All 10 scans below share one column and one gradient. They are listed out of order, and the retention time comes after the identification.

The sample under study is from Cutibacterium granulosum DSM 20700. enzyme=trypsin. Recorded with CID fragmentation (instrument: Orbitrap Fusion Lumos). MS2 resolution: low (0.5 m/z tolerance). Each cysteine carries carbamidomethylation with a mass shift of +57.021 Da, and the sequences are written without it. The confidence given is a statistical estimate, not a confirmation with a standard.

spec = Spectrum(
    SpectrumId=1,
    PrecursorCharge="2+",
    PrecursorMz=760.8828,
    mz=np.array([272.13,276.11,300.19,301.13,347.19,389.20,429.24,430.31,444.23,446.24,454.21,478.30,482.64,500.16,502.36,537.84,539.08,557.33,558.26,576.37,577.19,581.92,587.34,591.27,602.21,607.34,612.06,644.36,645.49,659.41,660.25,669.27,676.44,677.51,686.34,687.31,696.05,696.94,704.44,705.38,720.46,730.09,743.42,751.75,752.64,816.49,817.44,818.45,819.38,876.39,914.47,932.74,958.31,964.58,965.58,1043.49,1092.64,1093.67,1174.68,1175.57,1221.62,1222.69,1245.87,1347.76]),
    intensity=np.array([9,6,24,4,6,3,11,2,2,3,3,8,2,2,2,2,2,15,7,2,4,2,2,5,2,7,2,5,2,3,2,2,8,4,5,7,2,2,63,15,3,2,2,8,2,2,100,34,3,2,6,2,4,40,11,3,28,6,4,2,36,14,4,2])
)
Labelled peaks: 276.11 (y2 +TR), 347.19 (y3 +A), 478.30 (y4 +M), 607.34 (y5 +E), 720.46 (y6 +I), 817.44 (y7 +P), 964.58 (y8 +F), 1092.64 (y9 +Q), 1221.62 (y10 +E), 300.19 (b2 +IW), 429.24 (b3 +E), 557.33 (b4 +Q), 914.47 (b7 +FPI), 1043.49 (b8 +E), 1174.68 (b9 +M), 686.34 (b5-H2O), 687.31 (b5-NH3), 272.13 (a2), 676.44 (a5), 704.44 (b5 or y11++), 430.31 (b3 isotope), 558.26 (b4 isotope), 818.45 (y7 isotope), 965.58 (y8 isotope), 1093.67 (y9 isotope), 1175.57 (b9 isotope), 1222.69 (y10 isotope)
Proposed peptide: IWEQFPIEMATR
Match probability: 99%
Other contenders: none found
RT: 64.5 min

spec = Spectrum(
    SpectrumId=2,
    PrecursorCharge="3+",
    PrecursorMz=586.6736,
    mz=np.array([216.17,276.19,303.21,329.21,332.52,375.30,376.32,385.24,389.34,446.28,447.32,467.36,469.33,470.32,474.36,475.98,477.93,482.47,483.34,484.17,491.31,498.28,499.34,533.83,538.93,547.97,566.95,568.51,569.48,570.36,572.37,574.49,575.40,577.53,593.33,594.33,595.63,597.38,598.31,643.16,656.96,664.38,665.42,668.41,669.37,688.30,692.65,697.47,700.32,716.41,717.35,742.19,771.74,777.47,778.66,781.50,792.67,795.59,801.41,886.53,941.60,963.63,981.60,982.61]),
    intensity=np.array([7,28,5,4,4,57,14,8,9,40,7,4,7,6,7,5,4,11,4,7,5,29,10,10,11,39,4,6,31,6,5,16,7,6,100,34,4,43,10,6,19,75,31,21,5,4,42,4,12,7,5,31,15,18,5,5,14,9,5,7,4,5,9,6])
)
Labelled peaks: 276.19 (y2 +TR), 375.30 (y3 +V), 446.28 (y4 +A), 593.33 (y5 +F), 664.38 (y6 +A), 777.47 (y7 +L), 385.24 (b4), 498.28 (b5 +L), 597.38 (b6 +V), 795.59 (b8 +PT), 981.60 (b9 +W), 491.31 (b9++), 547.97 (b10++ +L), 656.96 (b12++ +AF), 692.65 (b13++ +A), 742.19 (b14++ +V), 792.67 (b15++ +T), 538.93 (b10-H2O++), 574.49 (b11-H2O++), 389.34 (y7++ or b8-H2O++), 482.47 (y8++ or b9-H2O++), 376.32 (y3 isotope), 447.32 (y4 isotope), 499.34 (b5 isotope), 594.33 (y5 isotope), 598.31 (b6 isotope), 665.42 (y6 isotope), 778.66 (y7 isotope), 982.61 (b9 isotope)
Proposed peptide: KGQALVPTWLAFAVTR
Match probability: 99%
Other contenders: none found
RT: 66.6 min

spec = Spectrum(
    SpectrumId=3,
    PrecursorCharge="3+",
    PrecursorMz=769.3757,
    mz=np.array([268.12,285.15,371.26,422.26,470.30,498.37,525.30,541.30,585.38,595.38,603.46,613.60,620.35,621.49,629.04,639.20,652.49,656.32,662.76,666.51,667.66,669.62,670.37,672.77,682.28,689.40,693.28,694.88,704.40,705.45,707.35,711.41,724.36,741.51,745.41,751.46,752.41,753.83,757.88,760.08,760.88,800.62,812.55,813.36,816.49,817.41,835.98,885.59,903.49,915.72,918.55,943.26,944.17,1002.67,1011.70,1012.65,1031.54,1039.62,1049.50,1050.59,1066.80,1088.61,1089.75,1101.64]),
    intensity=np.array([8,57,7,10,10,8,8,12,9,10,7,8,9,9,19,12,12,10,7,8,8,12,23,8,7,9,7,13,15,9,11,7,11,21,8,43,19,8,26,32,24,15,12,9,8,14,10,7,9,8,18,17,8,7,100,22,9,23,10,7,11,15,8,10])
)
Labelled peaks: 704.40 (y5), 817.41 (y6 +L), 918.55 (y7 +T), 1031.54 (y8 +L), 1088.61 (y9 +G), 613.60 (y10++ +H), 835.98 (y14++), 885.59 (y15++ +V), 943.26 (y16++ +D), 1011.70 (y17++ +H), 285.15 (b2 +FH), 422.26 (b3 +H), 541.30 (b9++), 694.88 (b12++ +HGL), 745.41 (b13++ +T), 1066.80 (b18++), 711.41 (b18+++), 1002.67 (y17-H2O++), 268.12 (b2-NH3), 705.45 (y5 isotope), 1089.75 (y9 isotope)
Proposed peptide: FHHDVMLNSHGLTLWDLDR
Match probability: 99%
Other contenders: none found
RT: 53.3 min

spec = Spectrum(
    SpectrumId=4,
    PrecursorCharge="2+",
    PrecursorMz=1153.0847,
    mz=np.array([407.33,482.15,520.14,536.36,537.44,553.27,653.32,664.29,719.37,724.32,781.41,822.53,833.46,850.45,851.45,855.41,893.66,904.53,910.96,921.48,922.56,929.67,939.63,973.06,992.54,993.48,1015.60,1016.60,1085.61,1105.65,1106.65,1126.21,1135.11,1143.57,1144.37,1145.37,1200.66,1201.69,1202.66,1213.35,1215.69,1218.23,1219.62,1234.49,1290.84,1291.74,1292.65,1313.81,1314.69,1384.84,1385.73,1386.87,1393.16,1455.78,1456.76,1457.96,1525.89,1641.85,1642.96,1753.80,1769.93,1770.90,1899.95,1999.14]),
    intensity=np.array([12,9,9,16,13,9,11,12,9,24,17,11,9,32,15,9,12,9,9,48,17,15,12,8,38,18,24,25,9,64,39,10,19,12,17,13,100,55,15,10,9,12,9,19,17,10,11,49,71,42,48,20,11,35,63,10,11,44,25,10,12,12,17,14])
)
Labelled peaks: 724.32 (y6), 781.41 (y7 +G), 1015.60 (y9 +SF), 1143.57 (y10 +Q), 1200.66 (y11 +G), 1313.81 (y12 +L), 1384.84 (y13 +A), 1455.78 (y14 +A), 1641.85 (y15 +W), 1769.93 (y16 +Q), 407.33 (b4), 536.36 (b5 +E), 664.29 (b6 +Q), 850.45 (b7 +W), 921.48 (b8 +A), 992.54 (b9 +A), 1105.65 (b10 +L), 1290.84 (b12 +GQ), 833.46 (b7-NH3), 904.53 (b8-NH3), 822.53 (a7), 893.66 (b17++ or a8), 1144.37 (parent-H2O++), 851.45 (b7 isotope), 922.56 (b8 isotope), 993.48 (b9 isotope), 1106.65 (b10 isotope), 1201.69 (y11 isotope), 1291.74 (b12 isotope), 1642.96 (y15 isotope), 1770.90 (y16 isotope)
Proposed peptide: HLGVEQWAALGQSFGGFTMLR
Match probability: 99%
Other contenders: none found
RT: 73.6 min

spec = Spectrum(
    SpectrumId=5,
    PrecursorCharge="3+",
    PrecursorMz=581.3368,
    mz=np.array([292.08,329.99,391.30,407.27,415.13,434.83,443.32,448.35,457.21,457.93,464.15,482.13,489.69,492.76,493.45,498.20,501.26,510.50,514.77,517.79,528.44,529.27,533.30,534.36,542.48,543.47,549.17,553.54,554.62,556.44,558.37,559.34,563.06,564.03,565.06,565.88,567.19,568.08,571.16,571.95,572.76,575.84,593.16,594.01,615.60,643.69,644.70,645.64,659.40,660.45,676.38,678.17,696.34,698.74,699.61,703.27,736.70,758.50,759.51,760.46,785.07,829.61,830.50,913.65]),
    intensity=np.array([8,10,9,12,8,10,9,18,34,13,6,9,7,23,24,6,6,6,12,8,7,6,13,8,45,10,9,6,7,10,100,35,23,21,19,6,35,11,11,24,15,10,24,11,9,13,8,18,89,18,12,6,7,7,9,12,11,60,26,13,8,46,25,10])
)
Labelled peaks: 501.26 (y4), 558.37 (y5 +G), 659.40 (y6 +T), 758.50 (y7 +V), 829.61 (y8 +A), 699.61 (b6), 913.65 (b8 +TI), 457.21 (b8++), 492.76 (b9++ +A), 542.48 (b10++ +V), 593.16 (b11++ +T), 559.34 (y5 isotope), 660.45 (y6 isotope), 759.51 (y7 isotope), 830.50 (y8 isotope)
Proposed peptide: IRKGEDTIAVTGNVLR
Match probability: 99%
Other contenders: none found
RT: 28.4 min

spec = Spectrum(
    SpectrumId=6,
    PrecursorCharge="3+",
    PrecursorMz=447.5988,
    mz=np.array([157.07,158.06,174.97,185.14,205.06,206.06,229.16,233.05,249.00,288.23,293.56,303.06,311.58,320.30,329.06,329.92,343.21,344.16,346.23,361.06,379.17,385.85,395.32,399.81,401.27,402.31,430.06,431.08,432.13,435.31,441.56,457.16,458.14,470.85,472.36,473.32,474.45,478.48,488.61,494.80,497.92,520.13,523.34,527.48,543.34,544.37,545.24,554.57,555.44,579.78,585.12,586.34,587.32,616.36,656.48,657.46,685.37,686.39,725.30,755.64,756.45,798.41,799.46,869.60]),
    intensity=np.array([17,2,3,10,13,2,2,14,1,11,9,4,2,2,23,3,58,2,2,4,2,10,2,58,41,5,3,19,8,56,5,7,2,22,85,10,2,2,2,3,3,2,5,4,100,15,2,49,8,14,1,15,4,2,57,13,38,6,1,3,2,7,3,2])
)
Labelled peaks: 288.23 (y2 +LR), 401.27 (y3 +I), 472.36 (y4 +A), 543.34 (y5 +A), 656.48 (y6 +L), 329.06 (y6++), 755.64 (y7 +V), 457.16 (b3 +YRH), 586.34 (b4 +E), 293.56 (b4++), 685.37 (b5 +V), 343.21 (b5++), 798.41 (b6 +L), 399.81 (b6++), 869.60 (b7 +A), 435.31 (b7++), 470.85 (b8++ +A), 527.48 (b9++ +I), 157.07 (y1-H2O), 402.31 (y3 isotope), 458.14 (b3 isotope), 473.32 (y4 isotope), 544.37 (y5 isotope), 587.32 (b4 isotope), 657.46 (y6 isotope), 686.39 (b5 isotope), 799.46 (b6 isotope)
Proposed peptide: YRHEVLAAILR
Match probability: 99%
Other contenders: none found
RT: 34.1 min

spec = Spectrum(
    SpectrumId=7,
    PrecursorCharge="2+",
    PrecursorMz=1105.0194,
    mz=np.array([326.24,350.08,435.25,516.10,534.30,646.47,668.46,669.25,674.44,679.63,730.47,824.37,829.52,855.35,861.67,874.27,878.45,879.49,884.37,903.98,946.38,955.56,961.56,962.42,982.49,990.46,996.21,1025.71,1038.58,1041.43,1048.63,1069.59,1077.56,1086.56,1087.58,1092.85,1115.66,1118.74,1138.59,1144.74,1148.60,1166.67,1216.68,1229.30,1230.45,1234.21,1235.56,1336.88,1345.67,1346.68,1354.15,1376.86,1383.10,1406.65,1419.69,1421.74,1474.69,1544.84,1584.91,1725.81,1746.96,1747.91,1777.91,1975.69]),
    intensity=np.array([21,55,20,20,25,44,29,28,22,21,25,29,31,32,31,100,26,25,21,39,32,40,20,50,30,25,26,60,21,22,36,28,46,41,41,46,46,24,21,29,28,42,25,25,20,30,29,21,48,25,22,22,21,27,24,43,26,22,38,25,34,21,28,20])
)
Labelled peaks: 646.47 (y5), 861.67 (y8 +GSA), 962.42 (y9 +T), 1077.56 (y10 +D), 1148.60 (y11 +A), 1235.56 (y12 +S), 1421.74 (y13 +W), 1746.96 (y16 +PLD), 874.27 (y16++), 350.08 (b3 +SFD), 1777.91 (b17), 1474.69 (b14-H2O), 435.25 (a4), 1747.91 (y16 isotope)
Proposed peptide: SFDIPLDWSADTGSALTCPR
Match probability: 99%
Other contenders: none found
RT: 72.6 min

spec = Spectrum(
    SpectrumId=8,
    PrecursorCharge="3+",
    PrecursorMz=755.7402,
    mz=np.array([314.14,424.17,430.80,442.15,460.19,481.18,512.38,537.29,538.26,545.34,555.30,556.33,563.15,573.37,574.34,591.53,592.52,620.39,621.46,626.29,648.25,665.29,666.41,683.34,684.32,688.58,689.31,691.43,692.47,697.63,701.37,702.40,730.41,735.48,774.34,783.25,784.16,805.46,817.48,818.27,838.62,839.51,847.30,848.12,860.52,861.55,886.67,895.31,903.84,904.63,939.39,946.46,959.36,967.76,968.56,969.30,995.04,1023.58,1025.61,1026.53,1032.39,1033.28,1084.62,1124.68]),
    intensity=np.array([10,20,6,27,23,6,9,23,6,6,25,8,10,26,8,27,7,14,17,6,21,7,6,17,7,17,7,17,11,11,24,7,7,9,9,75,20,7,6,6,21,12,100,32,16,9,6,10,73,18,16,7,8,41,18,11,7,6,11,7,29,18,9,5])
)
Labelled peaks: 626.29 (y6), 860.52 (y8 +PH), 430.80 (y8++), 1023.58 (y9 +Y), 512.38 (y9++), 1124.68 (y10 +T), 591.53 (y11++ +G), 648.25 (y12++ +I), 697.63 (y13++ +V), 783.25 (y15++ +GN), 847.30 (y16++ +Q), 903.84 (y17++ +I), 939.39 (y18++ +A), 967.76 (y19++ +G), 1032.39 (y20++ +E), 460.19 (b5), 573.37 (b6 +I), 701.37 (b7 +Q), 1084.62 (b11), 442.15 (b5-H2O), 555.30 (b6-H2O), 683.34 (b7-H2O), 545.34 (a6), 730.41 (a8), 314.14 (b3-H2O or y6++), 688.58 (y20+++ or y13-H2O++), 556.33 (b6-H2O isotope), 574.34 (b6 isotope), 702.40 (b7 isotope), 861.55 (y8 isotope)
Proposed peptide: TTEGAIQGNVIGTYPHGPILAR
Match probability: 99%
Other contenders: none found
RT: 48.6 min

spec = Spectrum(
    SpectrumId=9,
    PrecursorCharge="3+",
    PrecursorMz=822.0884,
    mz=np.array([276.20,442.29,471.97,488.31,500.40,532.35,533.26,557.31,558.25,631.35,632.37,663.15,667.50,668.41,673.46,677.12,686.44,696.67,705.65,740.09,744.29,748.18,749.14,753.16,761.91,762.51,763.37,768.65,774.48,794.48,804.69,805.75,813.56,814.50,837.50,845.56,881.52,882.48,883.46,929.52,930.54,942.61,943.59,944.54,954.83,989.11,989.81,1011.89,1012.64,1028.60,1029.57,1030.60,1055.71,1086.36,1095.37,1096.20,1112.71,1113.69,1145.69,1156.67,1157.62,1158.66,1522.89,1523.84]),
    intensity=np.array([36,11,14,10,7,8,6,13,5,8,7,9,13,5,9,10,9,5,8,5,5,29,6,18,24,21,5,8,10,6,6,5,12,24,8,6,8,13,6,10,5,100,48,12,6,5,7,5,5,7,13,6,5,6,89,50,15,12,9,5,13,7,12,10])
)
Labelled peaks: 276.20 (y2 +TR), 488.31 (y4 +PD), 673.46 (y6 +GK), 774.48 (y7 +T), 845.56 (y8 +A), 942.61 (y9 +P), 471.97 (y9++), 1055.71 (y10 +L), 1112.71 (y11 +G), 768.65 (y14++ +YFL), 954.83 (y17++ +EKD), 442.29 (b4), 557.31 (b5 +D), 686.44 (b6 +E), 814.50 (b7 +K), 929.52 (b8 +D), 677.12 (b11++ +YFL), 705.65 (b12++ +G), 1522.89 (b13 +L), 761.91 (b13++), 989.11 (b18++), 1095.37 (b20++ +PD), 753.16 (b13-H2O++), 1028.60 (b19-H2O++), 1145.69 (b21++ or y21-H2O++), 558.25 (b5 isotope), 930.54 (b8 isotope), 943.59 (y9 isotope), 1113.69 (y11 isotope), 1523.84 (b13 isotope)
Proposed peptide: RLGDDEKDYFLGLPATGKPDTR
Match probability: 99%
Other contenders: none found
RT: 43.9 min

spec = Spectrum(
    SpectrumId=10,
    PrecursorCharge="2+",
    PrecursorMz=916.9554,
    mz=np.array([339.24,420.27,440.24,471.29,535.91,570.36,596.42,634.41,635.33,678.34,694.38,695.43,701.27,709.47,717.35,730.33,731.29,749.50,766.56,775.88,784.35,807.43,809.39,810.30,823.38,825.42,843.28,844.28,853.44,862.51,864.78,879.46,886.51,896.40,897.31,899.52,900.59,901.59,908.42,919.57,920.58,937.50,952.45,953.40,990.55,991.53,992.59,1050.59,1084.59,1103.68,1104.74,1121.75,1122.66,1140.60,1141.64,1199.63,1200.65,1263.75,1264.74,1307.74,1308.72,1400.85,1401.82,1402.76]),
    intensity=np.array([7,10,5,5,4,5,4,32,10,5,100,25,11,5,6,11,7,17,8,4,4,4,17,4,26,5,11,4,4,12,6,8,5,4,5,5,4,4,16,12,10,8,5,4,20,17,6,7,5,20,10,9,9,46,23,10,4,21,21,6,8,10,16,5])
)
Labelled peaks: 420.27 (y4), 634.41 (y6 +TI), 749.50 (y7 +D), 862.51 (y8 +L), 919.57 (y9 +G), 990.55 (y10 +A), 1103.68 (y11 +L), 1263.75 (y12 +C), 1400.85 (y13 +H), 766.56 (y14++ +M), 570.36 (b5), 730.33 (b6 +C), 1084.59 (b10), 1199.63 (b11 +D), 825.42 (b7-H2O), 896.40 (b8-H2O), 886.51 (a8), 635.33 (y6 isotope), 1104.74 (y11 isotope), 1200.65 (b11 isotope)
Proposed peptide: STLMHCLAGLDTITSGR
Match probability: 99%
Other contenders: none found
RT: 54.4 min